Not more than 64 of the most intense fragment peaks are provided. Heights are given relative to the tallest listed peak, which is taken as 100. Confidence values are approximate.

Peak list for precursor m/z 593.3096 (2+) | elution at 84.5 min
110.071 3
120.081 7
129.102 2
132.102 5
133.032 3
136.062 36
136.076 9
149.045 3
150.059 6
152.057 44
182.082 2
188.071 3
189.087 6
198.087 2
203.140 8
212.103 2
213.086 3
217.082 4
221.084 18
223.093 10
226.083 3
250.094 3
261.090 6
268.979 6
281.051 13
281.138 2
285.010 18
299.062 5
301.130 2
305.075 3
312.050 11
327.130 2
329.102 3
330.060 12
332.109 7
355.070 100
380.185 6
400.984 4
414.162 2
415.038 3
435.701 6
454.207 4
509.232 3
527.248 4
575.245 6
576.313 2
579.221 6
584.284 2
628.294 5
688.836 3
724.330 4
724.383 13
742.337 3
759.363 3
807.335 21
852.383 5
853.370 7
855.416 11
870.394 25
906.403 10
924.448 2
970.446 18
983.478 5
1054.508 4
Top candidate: NPDSITNQIAL - fairly confident
Mods: none
Elemental formula: C50H84N14O19
Theoretical neutral mass: 1184.6037 Da
Precursor mass error: +0.8 ppm
Intensity explained: 15%
Bonds covered: 9 of 10
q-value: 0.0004
Species: Homo sapiens
Residues whose order the peaks leave open: N1-P2
What each peak is: 132.102: y1, 203.140: y2, 212.103: b2, 327.130: b3, 414.162: b4, 527.248: b5, 628.294: b6, 742.337: b7, 870.394: b8, 983.478: b9, 1054.508: b10, 509.232: b5-H2O, 724.330: b7-H2O, 852.383: b8-H2O, 853.370: b8-NH3

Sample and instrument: organism=Homo sapiens. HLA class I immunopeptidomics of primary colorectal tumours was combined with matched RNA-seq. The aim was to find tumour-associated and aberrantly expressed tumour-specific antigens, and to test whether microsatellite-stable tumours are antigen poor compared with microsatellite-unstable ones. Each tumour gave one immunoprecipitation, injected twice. Sample conditions: material: primary tumor tissue (rectum); clinical group: rectum adenocarcinoma; extract: HLA class I peptides (W6/32 immunoprecipitation). No protease was used to prepare these peptides. The data come from Orbitrap Ascend.